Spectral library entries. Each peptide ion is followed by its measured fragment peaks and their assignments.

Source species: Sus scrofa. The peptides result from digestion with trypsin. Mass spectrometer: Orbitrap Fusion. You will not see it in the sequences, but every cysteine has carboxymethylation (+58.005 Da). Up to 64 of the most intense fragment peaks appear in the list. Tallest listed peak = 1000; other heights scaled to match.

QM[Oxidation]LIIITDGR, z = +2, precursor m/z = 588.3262
{110.072, 51},{120.082, 78},{127.088, 30},{129.103, 74},{130.087, 64},
{136.077, 62},{143.119, 77},{147.114, 37},{158.094, 49} [y1-NH3],{166.099, 58},
{167.083, 65},{169.135, 48},{171.078, 67},{173.473, 37},{175.120, 114} [y1],
{184.110, 50},{185.167, 37},{194.094, 54},{195.078, 152},{199.183, 116} [LI-CO internal],
{201.125, 32},{212.104, 37} [b2-CH4SO],{215.116, 44} [y2-NH3],{227.177, 55} [LI internal],{232.143, 604} [y2],
{244.168, 84},{249.149, 51},{258.093, 88} [b2-H2O],{259.077, 334} [b2-NH3],{276.104, 105} [b2],
{284.164, 30},{325.191, 34} [b3-CH4SO],{329.197, 47},{344.168, 172},{347.171, 47} [y3],
{348.125, 35},{371.178, 73} [b3-H2O],{372.163, 449} [b3-NH3],{389.189, 73} [b3],{400.235, 81},
{420.264, 44},{431.193, 42} [y4-NH3],{448.220, 247} [y4],{456.268, 32},{457.254, 145},
{484.264, 68} [b4-H2O],{485.249, 175} [b4-NH3],{486.260, 39},{497.288, 73},{547.328, 243},
{554.311, 105},{561.305, 591} [y5],{576.288, 34},{579.327, 482} [precursor-H2O^2],{582.609, 34},
{597.350, 40} [b5-H2O],{598.336, 32} [b5-NH3],{674.390, 1000} [y6],{714.395, 31},{717.358, 40},
{787.475, 462} [y7],{862.509, 58},{900.560, 526} [y8],{926.510, 51} [b8-H2O]
Certainty: high, 99%